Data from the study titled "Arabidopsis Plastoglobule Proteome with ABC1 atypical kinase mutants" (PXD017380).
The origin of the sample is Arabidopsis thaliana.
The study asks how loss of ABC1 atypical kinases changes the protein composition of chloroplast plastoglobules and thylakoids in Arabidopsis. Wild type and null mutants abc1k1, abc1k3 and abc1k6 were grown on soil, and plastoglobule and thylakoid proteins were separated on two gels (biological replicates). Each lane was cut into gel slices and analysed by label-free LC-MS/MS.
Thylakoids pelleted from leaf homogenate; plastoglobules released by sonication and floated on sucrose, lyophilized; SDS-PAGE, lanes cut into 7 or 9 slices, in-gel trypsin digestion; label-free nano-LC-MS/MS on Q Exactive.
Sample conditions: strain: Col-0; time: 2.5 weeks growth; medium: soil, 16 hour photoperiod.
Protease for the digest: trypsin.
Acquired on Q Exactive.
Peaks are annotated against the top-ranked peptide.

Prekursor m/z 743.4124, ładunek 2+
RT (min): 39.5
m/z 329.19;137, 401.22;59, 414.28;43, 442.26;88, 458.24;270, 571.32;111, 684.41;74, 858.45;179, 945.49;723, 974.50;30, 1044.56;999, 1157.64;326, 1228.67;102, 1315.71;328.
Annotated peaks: 401.22 y3 +PER, 458.24 y4 +G, 571.32 y5 +L, 684.41 y6 +L, 858.45 y7 +C[+71.0371], 945.49 y8 +S, 1044.56 y9 +V, 1157.64 y10 +I, 1228.67 y11 +A, 1315.71 y12 +S, 442.26 b5
Proposed sequence: AVSAIVSC[+71.0371]LLGPER
Reliability: 90%
PTMs: propionamide on C8 | Elemental formula: C64H112N18O20S | Theoretical neutral mass: 1484.8021 Da | Error: +5.5 ppm | Intensity explained: 94% | Backbone bonds with an ion: 10 of 13